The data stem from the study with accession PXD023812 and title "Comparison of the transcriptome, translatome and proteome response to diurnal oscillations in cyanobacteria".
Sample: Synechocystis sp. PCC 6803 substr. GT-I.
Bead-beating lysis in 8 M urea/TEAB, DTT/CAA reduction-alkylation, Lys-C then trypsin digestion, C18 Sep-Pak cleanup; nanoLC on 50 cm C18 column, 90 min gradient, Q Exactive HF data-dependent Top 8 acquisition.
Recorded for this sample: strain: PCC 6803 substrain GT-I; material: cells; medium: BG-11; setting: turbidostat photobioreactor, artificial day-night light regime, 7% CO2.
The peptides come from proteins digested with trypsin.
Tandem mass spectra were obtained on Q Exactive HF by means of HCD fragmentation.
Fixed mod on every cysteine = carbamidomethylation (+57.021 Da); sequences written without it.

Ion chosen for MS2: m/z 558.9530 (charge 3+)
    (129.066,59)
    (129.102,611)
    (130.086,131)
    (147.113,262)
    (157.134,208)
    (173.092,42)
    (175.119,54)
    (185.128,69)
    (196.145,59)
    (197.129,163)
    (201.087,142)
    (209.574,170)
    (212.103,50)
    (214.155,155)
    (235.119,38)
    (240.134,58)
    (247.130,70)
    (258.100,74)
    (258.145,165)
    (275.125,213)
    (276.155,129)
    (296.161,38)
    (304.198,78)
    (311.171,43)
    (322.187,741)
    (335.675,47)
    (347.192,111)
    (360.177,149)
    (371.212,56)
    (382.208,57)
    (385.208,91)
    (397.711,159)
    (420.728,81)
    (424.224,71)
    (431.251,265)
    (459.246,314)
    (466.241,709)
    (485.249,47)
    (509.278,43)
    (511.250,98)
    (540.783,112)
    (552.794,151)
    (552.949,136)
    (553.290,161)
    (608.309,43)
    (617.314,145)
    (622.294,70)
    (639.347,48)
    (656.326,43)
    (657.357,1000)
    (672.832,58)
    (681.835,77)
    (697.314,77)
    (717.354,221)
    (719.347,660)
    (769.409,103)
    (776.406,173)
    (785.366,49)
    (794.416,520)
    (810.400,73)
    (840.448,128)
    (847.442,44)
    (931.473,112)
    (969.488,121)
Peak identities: 175.12 (y(1)), 622.29 (y(5)), 719.35 (y(6)), 360.18 (y(6)^2+), 847.44 (y(7)), 424.22 (y(7)^2+), 509.28 (y(9)^2+), 552.79 (y(10)^2+), 617.31 (y(11)^2+), 681.84 (y(12)^2+), 717.35 (y(13)^2+), 608.31 (y(11)-H2O^2+), 672.83 (y(12)-H2O^2+), 296.16 (b(3)-NH3), 697.31 (b(7)-H2O), 810.40 (b(8)-H2O), 214.16 (a(2)), 552.95 (precursor-H2O^3+), 240.13 (internal SGL-H2O), 258.15 (internal SGL)
Potential peptides:
1) QIAEESGLKPGEFNR [very high]
Chemical formula: C72H115N21O25
Cleavages seen: 9 of 14
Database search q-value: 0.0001
Species: Synechocystis sp.
Precursor neutral mass: 1673.837 Da